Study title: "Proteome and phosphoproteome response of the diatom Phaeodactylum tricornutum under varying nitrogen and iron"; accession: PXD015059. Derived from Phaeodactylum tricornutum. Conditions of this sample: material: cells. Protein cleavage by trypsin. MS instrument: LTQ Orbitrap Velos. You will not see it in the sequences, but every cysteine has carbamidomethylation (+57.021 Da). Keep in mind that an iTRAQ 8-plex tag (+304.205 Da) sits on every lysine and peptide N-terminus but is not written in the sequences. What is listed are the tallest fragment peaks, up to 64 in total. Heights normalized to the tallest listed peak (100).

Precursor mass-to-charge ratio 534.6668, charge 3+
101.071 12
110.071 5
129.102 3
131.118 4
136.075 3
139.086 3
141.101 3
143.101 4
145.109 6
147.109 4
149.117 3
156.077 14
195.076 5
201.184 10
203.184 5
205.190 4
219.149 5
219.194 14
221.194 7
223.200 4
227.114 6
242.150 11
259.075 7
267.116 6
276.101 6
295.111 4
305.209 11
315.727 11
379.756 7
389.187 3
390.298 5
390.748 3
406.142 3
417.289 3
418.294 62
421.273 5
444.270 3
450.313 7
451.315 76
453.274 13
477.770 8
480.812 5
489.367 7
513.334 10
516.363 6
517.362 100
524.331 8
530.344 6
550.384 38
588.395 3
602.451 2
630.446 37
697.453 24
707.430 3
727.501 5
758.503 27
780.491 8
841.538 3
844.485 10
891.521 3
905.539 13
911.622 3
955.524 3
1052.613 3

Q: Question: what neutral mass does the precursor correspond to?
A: 1600.979 Da. Working: subtract the proton mass 1.00728 from the m/z, then multiply by 3.

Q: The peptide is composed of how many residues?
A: Its length is 8 residues.

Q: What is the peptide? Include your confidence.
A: LVIQM[+15.9949]FVK [99%]

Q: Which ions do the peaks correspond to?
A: 451.32 y1; 550.38 y2; 697.45 y3; 844.49 y4; 418.29 b1; 517.36 b2; 630.45 b3; 758.50 b4; 905.54 b5; 1052.61 b6; 780.49 y4-CH4SO; 955.52 y5-NH3; 841.54 b5-CH4SO; 390.30 a1; 489.37 a2; 602.45 a3; 513.33 p-CH4SO+++; 242.15 IQ internal; 267.12 M[+15.9949]F-CO internal; 276.10 QM[+15.9949] internal; 295.11 M[+15.9949]F internal; 101.07 Imm-Q; 305.21 cleaved tag

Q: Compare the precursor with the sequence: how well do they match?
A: The expected m/z is 534.6685, making the error -3.1 ppm.

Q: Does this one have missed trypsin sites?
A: No.